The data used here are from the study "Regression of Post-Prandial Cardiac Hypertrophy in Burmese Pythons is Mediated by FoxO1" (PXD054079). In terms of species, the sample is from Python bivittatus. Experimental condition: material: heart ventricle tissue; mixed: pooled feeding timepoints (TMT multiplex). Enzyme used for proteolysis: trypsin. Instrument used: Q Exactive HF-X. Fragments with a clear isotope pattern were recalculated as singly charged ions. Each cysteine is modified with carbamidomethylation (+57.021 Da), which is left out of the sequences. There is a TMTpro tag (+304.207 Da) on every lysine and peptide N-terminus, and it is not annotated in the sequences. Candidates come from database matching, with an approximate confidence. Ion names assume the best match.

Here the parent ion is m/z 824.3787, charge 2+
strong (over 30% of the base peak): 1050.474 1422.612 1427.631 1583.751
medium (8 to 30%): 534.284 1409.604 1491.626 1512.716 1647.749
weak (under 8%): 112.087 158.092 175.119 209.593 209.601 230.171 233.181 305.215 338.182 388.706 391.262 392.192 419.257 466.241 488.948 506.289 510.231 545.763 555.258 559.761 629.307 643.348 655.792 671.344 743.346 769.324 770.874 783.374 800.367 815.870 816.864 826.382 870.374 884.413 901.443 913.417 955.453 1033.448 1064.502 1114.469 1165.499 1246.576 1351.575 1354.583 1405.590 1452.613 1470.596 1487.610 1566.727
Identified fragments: 175.119 is y1, 338.182 is y2, 466.241 is y3, 629.307 is y4, 743.346 is y5, 1114.469 is y8, 419.257 is b1, 534.284 is b2, 671.344 is b3, 510.231 is b6²⁺, 655.792 is b8²⁺, 158.092 is y1-NH3, 826.382 is y6-CH4SO, 913.417 is y7-CH4SO, 1050.474 is y8-CH4SO, 955.453 is b6-CH4SO, 1165.499 is b7-NH3, 1246.576 is b8-CH4SO, 391.262 is a1, 506.289 is a2, 643.348 is a3, 815.870 is prec-NH3²⁺, 1647.749 is prec, 112.087 is imm. R-NH3, 305.215 is whole tag
Proposed peptide: NDHSM[+15.9949]NYQYR
Probability correct: 90%
PTMs: oxidation on M5 | Molecular formula: C63[13C]7H103N19[15N]2O23S | Precursor mass error: -0.2 ppm | Intensity explained: 29% | Bond coverage: 8 of 9 | Protein's organism: Python bivittatus | Observed mass: 1646.743 Da